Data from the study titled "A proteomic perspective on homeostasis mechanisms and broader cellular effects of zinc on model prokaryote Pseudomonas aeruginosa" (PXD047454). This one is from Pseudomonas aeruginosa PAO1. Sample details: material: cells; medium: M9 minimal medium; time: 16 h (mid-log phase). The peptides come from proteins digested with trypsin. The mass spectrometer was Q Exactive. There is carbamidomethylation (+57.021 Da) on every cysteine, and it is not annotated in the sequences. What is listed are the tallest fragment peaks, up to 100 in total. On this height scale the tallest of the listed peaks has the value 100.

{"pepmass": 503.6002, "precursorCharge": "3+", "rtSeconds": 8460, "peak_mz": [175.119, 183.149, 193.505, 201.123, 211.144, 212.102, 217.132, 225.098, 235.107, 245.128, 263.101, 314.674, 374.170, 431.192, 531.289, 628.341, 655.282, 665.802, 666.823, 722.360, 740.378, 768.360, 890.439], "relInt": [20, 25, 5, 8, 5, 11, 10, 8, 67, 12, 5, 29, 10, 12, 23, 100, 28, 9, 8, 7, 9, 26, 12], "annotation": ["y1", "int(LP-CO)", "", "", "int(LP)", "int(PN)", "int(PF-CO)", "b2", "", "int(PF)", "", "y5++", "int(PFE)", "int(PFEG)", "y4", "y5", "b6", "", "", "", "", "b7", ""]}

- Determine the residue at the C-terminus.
  Arginine, R.

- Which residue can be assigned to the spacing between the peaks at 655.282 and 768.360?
  The difference is 113.078, which corresponds to leucine or isoleucine (L/I), residue mass 113.084.

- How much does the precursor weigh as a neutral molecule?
  1507.779 Da, i.e. (m/z − 1.00728) × 3.

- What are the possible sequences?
  SHPFEGILPNLER (secure)

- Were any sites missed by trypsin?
  There are none.

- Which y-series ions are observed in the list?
  y1, y4 and y5.